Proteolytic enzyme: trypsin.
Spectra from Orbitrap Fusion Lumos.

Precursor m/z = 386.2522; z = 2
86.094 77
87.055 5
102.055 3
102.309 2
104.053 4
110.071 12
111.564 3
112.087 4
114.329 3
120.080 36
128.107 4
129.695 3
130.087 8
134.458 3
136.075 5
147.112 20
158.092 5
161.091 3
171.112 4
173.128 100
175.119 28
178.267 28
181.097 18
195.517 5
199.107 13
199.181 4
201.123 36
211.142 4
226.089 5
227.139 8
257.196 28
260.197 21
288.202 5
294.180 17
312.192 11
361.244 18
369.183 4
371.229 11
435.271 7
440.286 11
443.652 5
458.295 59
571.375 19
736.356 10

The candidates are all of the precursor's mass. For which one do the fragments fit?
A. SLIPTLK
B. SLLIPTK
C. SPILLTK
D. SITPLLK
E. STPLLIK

A.

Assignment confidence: confident, 99%
Peak annotations: 130.087 [y1-NH3] | 147.112 [y1] | 171.112 [internal PT-CO] | 173.128 [a2] | 181.097 [internal PT-H2O] | 199.107 [internal PT] | 201.123 [b2] | 211.142 [internal IP] | 260.197 [y2] | 294.180 [internal IPT-H2O] | 312.192 [internal IPT] | 361.244 [y3] | 440.286 [y4-H2O] | 458.295 [y4] | 571.375 [y5]